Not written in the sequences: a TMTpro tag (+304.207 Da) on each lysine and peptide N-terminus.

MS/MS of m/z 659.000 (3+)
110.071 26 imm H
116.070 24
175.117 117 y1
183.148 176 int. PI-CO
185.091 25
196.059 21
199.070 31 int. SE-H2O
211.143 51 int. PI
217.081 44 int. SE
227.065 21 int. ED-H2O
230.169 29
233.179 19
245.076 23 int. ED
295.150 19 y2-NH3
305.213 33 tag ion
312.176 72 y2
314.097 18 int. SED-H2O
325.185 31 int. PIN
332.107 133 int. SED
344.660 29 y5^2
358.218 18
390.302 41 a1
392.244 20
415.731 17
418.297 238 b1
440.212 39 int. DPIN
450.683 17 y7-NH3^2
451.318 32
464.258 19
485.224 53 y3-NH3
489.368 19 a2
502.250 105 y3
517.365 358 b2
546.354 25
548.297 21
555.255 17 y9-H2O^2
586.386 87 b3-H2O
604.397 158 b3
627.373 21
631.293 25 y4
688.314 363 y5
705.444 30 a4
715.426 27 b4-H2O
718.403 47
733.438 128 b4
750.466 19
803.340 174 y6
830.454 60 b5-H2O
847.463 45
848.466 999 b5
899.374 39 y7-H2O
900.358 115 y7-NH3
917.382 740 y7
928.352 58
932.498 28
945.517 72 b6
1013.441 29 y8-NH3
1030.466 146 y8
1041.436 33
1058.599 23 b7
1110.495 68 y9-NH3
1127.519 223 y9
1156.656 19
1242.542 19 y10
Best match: LVSEDPINDGEW[Trp->Kynurenin]HR - 90%
Intensity explained: 91%
Bond coverage: 13 of 13
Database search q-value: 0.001
From protein: Basement membrane-specific heparan sulfate proteoglycan core protein (Hspg2, E9PZ16)
Protein positions: 4274-4287
Organism: Mus musculus
Precursor neutral mass: 1973.978 Da

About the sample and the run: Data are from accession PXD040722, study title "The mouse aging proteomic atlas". Sampled organism(s): Mus musculus. Recorded for this sample: strain: C57BL/6J; genotype: wild type; mixed in run: ages 6, 15, 24 and 30 months. Protein cleavage by trypsin. The instrument in this experiment was Orbitrap Fusion Lumos.